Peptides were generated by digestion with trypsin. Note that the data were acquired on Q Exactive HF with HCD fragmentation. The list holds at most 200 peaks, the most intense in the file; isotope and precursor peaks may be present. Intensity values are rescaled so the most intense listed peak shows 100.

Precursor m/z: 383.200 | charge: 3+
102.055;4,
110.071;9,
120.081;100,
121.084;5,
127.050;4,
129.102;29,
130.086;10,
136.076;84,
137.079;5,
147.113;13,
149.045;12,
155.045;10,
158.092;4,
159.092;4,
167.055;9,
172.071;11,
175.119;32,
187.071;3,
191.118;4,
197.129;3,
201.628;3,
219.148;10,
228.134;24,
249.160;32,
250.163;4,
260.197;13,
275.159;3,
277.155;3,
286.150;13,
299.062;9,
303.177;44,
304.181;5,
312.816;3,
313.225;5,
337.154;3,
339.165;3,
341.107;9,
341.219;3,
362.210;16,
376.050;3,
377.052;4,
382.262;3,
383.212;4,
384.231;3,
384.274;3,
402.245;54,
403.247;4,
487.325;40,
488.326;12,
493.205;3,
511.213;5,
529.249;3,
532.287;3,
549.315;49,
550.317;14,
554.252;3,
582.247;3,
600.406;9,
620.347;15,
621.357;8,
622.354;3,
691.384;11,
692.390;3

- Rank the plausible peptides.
  GNEGVAAFVQR [0.99]

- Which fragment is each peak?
    102.055 E immonium
  120.081 F immonium
  121.084 F immonium iso1
  155.045 b2-17
  158.092 y1-17
  172.071 b2
  175.119 y1
  187.071 int EG
  201.628 y3^2
  228.134 int VQ
  275.159 y4^2
  286.150 y2-17
  303.177 y2
  304.181 y2 iso1
  341.107 b4-17
  384.231 y3-18
  402.245 y3
  403.247 y3 iso1
  511.213 b6-17
  532.287 y4-17
  549.315 y4
  550.317 y4 iso1
  582.247 b7-17
  620.347 y5
  691.384 y6
  692.390 y6 iso1

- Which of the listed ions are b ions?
  b2.

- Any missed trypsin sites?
  Zero missed sites.

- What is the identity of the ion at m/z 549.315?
  The annotation at m/z 549.315 is y4, which stands for the last 4 residues (FVQR), charge 1+.

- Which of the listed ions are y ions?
  y1, y2, y3, y4, y5 and y6.